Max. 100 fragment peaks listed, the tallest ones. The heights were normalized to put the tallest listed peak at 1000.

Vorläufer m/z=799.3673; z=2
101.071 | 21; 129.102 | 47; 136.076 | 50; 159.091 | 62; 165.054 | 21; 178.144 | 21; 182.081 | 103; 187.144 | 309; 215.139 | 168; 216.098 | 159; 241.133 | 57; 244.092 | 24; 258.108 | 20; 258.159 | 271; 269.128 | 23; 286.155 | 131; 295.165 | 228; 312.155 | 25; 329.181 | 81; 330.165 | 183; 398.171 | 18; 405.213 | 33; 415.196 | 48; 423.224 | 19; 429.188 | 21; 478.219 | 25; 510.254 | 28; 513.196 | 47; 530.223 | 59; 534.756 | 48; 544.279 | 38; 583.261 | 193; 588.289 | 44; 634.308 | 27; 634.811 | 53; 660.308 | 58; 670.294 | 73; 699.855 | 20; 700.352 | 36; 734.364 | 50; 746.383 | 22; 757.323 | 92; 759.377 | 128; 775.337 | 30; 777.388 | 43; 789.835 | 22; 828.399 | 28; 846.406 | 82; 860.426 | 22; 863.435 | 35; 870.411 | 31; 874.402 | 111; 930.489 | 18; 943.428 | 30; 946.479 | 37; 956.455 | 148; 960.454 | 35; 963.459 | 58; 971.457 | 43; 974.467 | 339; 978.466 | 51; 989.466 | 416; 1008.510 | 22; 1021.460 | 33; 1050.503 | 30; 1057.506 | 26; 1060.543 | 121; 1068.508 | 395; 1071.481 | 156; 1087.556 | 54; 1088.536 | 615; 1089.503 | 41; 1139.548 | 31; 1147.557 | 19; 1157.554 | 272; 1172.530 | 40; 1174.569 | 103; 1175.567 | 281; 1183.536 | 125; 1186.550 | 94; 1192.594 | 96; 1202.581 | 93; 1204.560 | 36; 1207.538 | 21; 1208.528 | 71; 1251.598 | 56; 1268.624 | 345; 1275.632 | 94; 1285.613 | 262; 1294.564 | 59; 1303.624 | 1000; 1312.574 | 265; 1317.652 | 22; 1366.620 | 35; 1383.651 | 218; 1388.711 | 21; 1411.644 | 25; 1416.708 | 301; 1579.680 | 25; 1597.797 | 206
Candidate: WVEDPTLSSPGHWS [firm, 99%]
Modifications: none; Elemental formula: C73H100N18O23; Matched intensity: 19%; From protein: Adhesion G-protein coupled receptor G1 (ADGRG1, Q9Y653); Observed mass: 1596.720 Da; Residues whose order the peaks leave open: P10-G11, H12-S14
Matched peaks: imm(W) = 159.09, a2 = 258.16, b2 = 286.16, b3 = 415.20, y3 = 429.19, b4 = 530.22, y10^2 = 534.76, y5 = 583.26, y6 = 670.29, y7 = 757.32, y8 = 870.41, y9 = 971.46, y10-H2O = 1050.50, y10 = 1068.51, y11 = 1183.54, y12-H2O = 1294.56, y12 = 1312.57, y13 = 1411.64

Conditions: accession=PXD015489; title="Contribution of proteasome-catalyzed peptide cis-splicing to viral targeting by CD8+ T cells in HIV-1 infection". The biological material was derived from Homo sapiens. Conditions of this sample: strain: C8166; material: T cell line cells; treatment: uninfected; extract: HLA class I-bound peptides (W6/32 immunoprecipitation). The peptides were measured without protease digestion. The experiment used Orbitrap Fusion Lumos as its mass spectrometer.